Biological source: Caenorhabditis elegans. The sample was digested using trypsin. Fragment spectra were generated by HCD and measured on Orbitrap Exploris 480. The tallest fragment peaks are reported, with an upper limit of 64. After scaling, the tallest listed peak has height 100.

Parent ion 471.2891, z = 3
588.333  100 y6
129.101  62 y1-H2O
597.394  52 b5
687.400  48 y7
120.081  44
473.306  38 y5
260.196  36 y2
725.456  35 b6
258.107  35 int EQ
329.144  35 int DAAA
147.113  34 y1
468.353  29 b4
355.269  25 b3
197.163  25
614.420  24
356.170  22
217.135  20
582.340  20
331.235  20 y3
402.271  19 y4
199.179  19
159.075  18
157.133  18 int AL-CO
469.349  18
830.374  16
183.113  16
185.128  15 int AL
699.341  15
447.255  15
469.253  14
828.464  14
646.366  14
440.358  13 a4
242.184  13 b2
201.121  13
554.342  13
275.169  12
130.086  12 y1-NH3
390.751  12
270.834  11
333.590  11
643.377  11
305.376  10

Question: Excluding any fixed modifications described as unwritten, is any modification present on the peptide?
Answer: No modifications to list.

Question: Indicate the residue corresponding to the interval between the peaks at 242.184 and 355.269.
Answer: Gap 113.085: leucine or isoleucine (L/I), residue mass 113.084.

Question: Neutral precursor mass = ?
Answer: 1410.845 Da; that is (m/z − 1.00728) times 3.

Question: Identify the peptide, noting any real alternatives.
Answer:
* KLLLEQVDAAALK	99%

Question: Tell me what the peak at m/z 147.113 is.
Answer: The ion observed at m/z 147.113 is y1. It represents the last residue (K), charge 1+.

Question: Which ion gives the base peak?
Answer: The peak at m/z 588.333 belongs to y6, i.e. the last 6 residues (DAAALK), charge 1+.

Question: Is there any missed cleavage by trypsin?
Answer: 1 in total, after K1.